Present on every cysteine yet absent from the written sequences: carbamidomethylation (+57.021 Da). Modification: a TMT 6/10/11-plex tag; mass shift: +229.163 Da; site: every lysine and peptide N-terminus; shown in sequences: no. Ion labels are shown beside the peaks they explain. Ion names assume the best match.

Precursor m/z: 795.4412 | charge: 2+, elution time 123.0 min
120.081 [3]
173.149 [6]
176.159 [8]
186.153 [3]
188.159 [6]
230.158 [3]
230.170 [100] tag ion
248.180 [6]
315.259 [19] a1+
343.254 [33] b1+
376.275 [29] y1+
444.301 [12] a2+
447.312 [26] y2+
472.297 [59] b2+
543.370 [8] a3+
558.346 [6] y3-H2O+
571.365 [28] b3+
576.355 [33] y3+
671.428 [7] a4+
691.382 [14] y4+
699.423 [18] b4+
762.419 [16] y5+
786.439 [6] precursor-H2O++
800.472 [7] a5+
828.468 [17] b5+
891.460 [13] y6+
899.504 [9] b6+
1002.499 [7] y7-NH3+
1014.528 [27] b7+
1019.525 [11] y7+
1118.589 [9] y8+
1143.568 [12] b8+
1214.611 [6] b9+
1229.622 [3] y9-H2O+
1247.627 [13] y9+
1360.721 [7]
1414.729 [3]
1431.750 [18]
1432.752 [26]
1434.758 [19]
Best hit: LEVQEADEAK (99%)
Mods: only the fixed ones
Elemental formula: C63[13C]8H118N14[15N]2O24
Monoisotopic mass: 1588.8714 Da
Error: -2.2 ppm
Explained intensity: 84%
Cleavages seen: 9 of 9
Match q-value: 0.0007
Protein match: Valine--tRNA ligase (VARS1, P26640)
Position in protein: 1233-1242
Specificity: one end was not made by the enzyme
Order not shown by the fragments: none

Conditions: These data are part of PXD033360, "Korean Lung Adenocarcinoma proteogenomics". The material is from Homo sapiens. The sample: material: lung tissue; clinical group: never-smoker lung adenocarcinoma without EGFR or ALK alteration; extract: tryptic peptides, high-pH reversed-phase fraction, global proteome; fraction: 18. The protein sample was treated with trypsin for digestion. Setup: Q Exactive, HCD.